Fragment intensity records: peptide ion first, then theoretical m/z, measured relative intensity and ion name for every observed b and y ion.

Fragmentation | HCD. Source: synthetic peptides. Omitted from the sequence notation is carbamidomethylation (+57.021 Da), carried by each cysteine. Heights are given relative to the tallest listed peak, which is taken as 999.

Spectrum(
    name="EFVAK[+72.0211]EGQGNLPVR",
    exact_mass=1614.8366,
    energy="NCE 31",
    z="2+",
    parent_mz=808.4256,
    m_z=[175.119, 274.187, 277.118, 371.240, 376.187, 447.224, 481.235, 484.324, 585.317, 598.367, 620.836, 623.309, 647.340, 655.389, 671.836, 783.447, 833.404, 840.469, 961.463, 969.511, 1132.527, 1169.627, 1240.664, 1339.733, 1342.664],
    intensity=[412, 33, 917, 787, 315, 188, 34, 125, 38, 23, 6, 4, 75, 341, 10, 165, 576, 854, 5, 999, 30, 385, 501, 88, 42],
    assignment=["y1", "y2", "b2", "y3", "b3", "b4", "b8++", "y4", "y10++", "y5", "y11++", "b11++", "b5", "y6", "b12++", "y7", "b7", "y8", "b8", "y9", "b10", "y10", "y11", "y12", "b12"]
)

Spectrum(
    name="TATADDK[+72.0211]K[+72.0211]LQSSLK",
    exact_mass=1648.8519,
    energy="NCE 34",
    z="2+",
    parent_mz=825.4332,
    m_z=[147.113, 173.092, 260.197, 274.140, 345.177, 347.229, 434.261, 538.322, 562.320, 675.404, 775.347, 875.520, 975.463, 1075.636, 1190.663, 1305.690, 1376.727, 1477.774],
    intensity=[399, 999, 190, 243, 35, 298, 733, 60, 620, 845, 52, 705, 32, 396, 430, 701, 392, 182],
    assignment=["y1", "b2", "y2", "b3", "b4", "y3", "y4", "y8++", "y5", "y6", "b7", "y7", "b8", "y8", "y9", "y10", "y11", "y12"]
)

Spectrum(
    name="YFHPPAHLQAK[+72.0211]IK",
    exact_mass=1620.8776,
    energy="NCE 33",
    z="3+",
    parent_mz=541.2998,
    m_z=[147.113, 260.197, 311.139, 425.703, 448.198, 455.279, 460.313, 531.350, 539.324, 587.851, 656.380, 659.409, 713.341, 772.493, 909.552, 980.589, 1077.641],
    intensity=[294, 125, 31, 71, 234, 54, 80, 178, 266, 999, 46, 106, 58, 126, 45, 41, 70],
    assignment=["y1", "y2", "b2", "b7++", "b3", "y7++", "y3", "y4", "y9++", "y10++", "y11++", "y5", "b6", "y6", "y7", "y8", "y9"]
)

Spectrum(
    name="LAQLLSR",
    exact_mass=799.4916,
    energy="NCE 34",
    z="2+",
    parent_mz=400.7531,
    m_z=[175.119, 185.128, 262.151, 313.187, 375.235, 426.271, 488.319, 616.378, 687.415],
    intensity=[999, 104, 157, 101, 227, 8, 339, 323, 317],
    assignment=["y1", "b2", "y2", "b3", "y3", "b4", "y4", "y5", "y6"]
)

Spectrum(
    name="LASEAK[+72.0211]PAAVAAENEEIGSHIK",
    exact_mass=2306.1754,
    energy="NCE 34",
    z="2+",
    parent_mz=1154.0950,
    m_z=[147.113, 185.128, 272.160, 397.256, 401.203, 472.240, 541.309, 654.393, 672.356, 783.436, 1026.521, 1155.564, 1226.601, 1297.638, 1396.707, 1467.744, 1635.834],
    intensity=[91, 64, 158, 113, 197, 130, 257, 109, 95, 85, 110, 185, 249, 397, 108, 138, 999],
    assignment=["y1", "b2", "b3", "y3", "b4", "b5", "y5", "y6", "b6", "y7", "y9", "y10", "y11", "y12", "y13", "y14", "y16"]
)

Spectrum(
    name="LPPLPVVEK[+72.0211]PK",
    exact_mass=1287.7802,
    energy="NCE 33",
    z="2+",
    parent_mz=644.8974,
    m_z=[147.113, 211.144, 244.166, 308.197, 421.281, 434.761, 444.282, 573.324, 588.355, 672.393, 868.514, 981.598, 1078.651, 1142.682],
    intensity=[374, 424, 182, 368, 112, 86, 93, 101, 999, 81, 734, 72, 830, 58],
    assignment=["y1", "b2", "y2", "b3", "b4", "y7++", "y3", "y4", "y10++", "y5", "y7", "y8", "y9", "b10"]
)

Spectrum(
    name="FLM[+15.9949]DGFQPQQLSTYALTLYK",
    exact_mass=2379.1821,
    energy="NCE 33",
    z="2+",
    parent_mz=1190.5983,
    m_z=[147.113, 261.160, 310.176, 408.195, 423.260, 523.222, 524.308, 580.244, 637.392, 708.429, 727.312, 855.371, 871.492, 972.540, 1059.572, 1172.656, 1300.715, 1525.826],
    intensity=[67, 222, 185, 179, 123, 91, 287, 78, 154, 218, 106, 118, 89, 69, 261, 192, 78, 999],
    assignment=["y1", "b2", "y2", "b3", "y3", "b4", "y4", "b5", "y5", "y6", "b6", "b7", "y7", "y8", "y9", "y10", "y11", "y13"]
)

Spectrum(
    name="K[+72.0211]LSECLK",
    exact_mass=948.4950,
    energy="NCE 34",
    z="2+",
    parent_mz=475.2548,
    m_z=[147.113, 260.197, 314.207, 401.239, 530.282],
    intensity=[999, 911, 666, 387, 142],
    assignment=["y1", "y2", "b2", "b3", "b4"]
)

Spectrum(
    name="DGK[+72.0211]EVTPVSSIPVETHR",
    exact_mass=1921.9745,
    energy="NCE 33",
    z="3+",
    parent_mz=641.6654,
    m_z=[173.056, 175.119, 312.178, 351.669, 369.698, 373.172, 400.195, 413.226, 426.240, 449.729, 502.214, 513.272, 542.268, 601.283, 611.333, 641.337, 641.830, 661.857, 702.330, 738.389, 799.383, 851.473, 898.452, 938.505, 1025.537, 1072.516, 1124.606, 1221.659, 1322.706],
    intensity=[21, 89, 17, 6, 144, 258, 19, 55, 7, 14, 74, 8, 87, 43, 60, 39, 21, 28, 116, 999, 25, 55, 17, 74, 188, 13, 29, 68, 8],
    assignment=["b2", "y1", "y2", "b6++", "y6++", "b3", "b7++", "y3", "y7++", "b8++", "b4", "y9++", "y4", "b5", "y11++", "y5", "b12++", "y12++", "b6", "y6", "b7", "y7", "b8", "y8", "y9", "b10", "y10", "y11", "y12"]
)

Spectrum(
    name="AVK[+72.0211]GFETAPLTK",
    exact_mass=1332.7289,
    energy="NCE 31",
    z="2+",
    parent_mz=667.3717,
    m_z=[147.113, 171.113, 248.160, 361.245, 371.229, 403.208, 428.250, 453.750, 458.297, 482.261, 529.334, 575.319, 582.319, 630.382, 631.853, 704.361, 759.425, 805.409, 906.493, 963.515, 973.499, 1163.631, 1262.699],
    intensity=[121, 283, 235, 41, 407, 2, 63, 4, 999, 19, 215, 21, 258, 227, 48, 9, 265, 22, 258, 965, 3, 300, 2],
    assignment=["y1", "b2", "y2", "y3", "b3", "b7++", "b4", "y8++", "y4", "y9++", "y5", "b5", "y10++", "y6", "y11++", "b6", "y7", "b7", "y8", "y9", "b9", "y10", "y11"]
)

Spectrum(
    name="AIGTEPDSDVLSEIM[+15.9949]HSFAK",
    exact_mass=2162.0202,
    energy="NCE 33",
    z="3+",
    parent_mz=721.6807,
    m_z=[147.113, 185.128, 218.150, 242.150, 343.198, 365.218, 452.250, 472.240, 533.255, 589.309, 589.797, 639.332, 696.845, 736.345, 740.361, 797.875, 846.401, 849.429, 910.922, 961.446, 978.471, 989.957, 1065.503, 1178.587, 1277.656, 1392.683, 1479.715, 1594.742, 1691.795],
    intensity=[216, 593, 168, 191, 57, 112, 235, 63, 85, 276, 45, 94, 41, 258, 213, 100, 999, 206, 60, 68, 193, 175, 842, 693, 186, 87, 113, 57, 78],
    assignment=["y1", "b2", "y2", "b3", "b4", "y3", "y4", "b5", "y9++", "y5", "y10++", "y11++", "y12++", "y6", "y13++", "y14++", "y15++", "y7", "y16++", "y17++", "y8", "y18++", "y9", "y10", "y11", "y12", "y13", "y14", "y15"]
)

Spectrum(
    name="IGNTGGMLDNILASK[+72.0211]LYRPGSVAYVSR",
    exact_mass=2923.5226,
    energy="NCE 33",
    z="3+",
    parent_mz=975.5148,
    m_z=[171.113, 175.119, 262.151, 285.156, 386.203, 443.225, 500.246, 524.283, 546.301, 627.833, 631.287, 684.375, 744.371, 781.420, 784.433, 827.949, 838.442, 863.468, 920.010, 935.495, 973.441, 976.552, 1033.573, 1091.087, 1091.596, 1147.629, 1213.149, 1241.660, 1270.171, 1270.646, 1320.694, 1377.716, 1406.227],
    intensity=[78, 147, 27, 116, 47, 13, 14, 31, 18, 41, 34, 26, 17, 13, 54, 192, 14, 336, 575, 144, 16, 146, 580, 659, 892, 574, 188, 385, 660, 999, 189, 24, 102],
    assignment=["b2", "y1", "y2", "b3", "b4", "b5", "b6", "y4", "y10++", "y11++", "b7", "y12++", "b8", "y7", "y13++", "y14++", "y8", "y15++", "y16++", "y9", "b10", "y17++", "y18++", "y19++", "y10", "y20++", "y21++", "y22++", "y23++", "b13", "y24++", "y25++", "y26++"]
)

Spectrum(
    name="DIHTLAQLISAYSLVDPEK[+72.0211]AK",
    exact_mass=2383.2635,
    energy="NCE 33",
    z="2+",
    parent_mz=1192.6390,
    m_z=[147.113, 218.150, 366.177, 418.266, 467.225, 547.309, 580.309, 644.361, 651.346, 759.388, 779.405, 858.457, 892.489, 971.541, 1005.573, 1058.573, 1078.583, 1092.605, 1221.636, 1292.673, 1379.705, 1492.789, 1605.873, 1733.932, 1740.917, 1804.969],
    intensity=[45, 24, 234, 169, 265, 26, 103, 999, 194, 174, 183, 51, 204, 29, 79, 81, 22, 21, 54, 53, 183, 87, 47, 35, 44, 25],
    assignment=["y1", "y2", "b3", "y3", "b4", "y4", "b5", "y5", "b6", "y6", "b7", "y7", "b8", "y8", "b9", "y9", "y19++", "b10", "y10", "y11", "y12", "y13", "y14", "y15", "b16", "y16"]
)